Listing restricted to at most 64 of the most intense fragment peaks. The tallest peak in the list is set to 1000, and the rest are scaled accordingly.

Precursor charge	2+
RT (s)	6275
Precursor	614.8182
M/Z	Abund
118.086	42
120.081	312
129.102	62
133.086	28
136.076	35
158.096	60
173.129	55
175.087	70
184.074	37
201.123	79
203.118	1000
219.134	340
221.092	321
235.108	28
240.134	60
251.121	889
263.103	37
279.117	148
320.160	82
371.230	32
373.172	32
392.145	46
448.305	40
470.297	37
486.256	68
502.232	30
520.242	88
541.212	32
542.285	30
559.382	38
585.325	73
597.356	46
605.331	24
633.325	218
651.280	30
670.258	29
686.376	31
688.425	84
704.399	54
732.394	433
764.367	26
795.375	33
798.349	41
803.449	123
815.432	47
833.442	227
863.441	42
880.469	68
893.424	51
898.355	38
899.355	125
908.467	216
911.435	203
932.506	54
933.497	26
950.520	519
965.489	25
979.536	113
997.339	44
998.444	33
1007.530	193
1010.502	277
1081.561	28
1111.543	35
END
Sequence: FMFDEKLVTV, confident
Formula: C58H89N11O16S; Error: +0.7 ppm; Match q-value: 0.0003; From protein: Serine/threonine-protein phosphatase 6 catalytic subunit (PPP6C, O00743); Stretches of unproven order: none
Interpreted peaks: 118.09 y1, 120.08 imm(F), 201.12 y2-H2O, 219.13 y2, 235.11 internal-FD-CO, 251.12 a2, 263.10 internal-FD, 279.12 b2, 371.23 internal-EKL, 373.17 internal-DEK, 392.15 internal-FDE, 470.30 internal-EKLV, 486.26 internal-DEKL, 520.24 internal-FDEK, 541.21 b4, 559.38 y5, 670.26 b5, 688.43 y6, 798.35 b6, 803.45 y7, 893.42 b7-H2O, 911.44 b7, 932.51 y8-H2O, 933.50 y8-NH3, 950.52 y8, 1010.50 b8, 1081.56 y9, 1111.54 b9

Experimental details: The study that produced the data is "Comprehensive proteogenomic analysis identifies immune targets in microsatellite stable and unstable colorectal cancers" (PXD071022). Organism of origin: Homo sapiens. The sample: material: primary tumor tissue (rectum); clinical group: rectum adenocarcinoma; extract: HLA class I peptides (W6/32 immunoprecipitation). Sample preparation did not include digestion with a protease. Instrument: Orbitrap Ascend.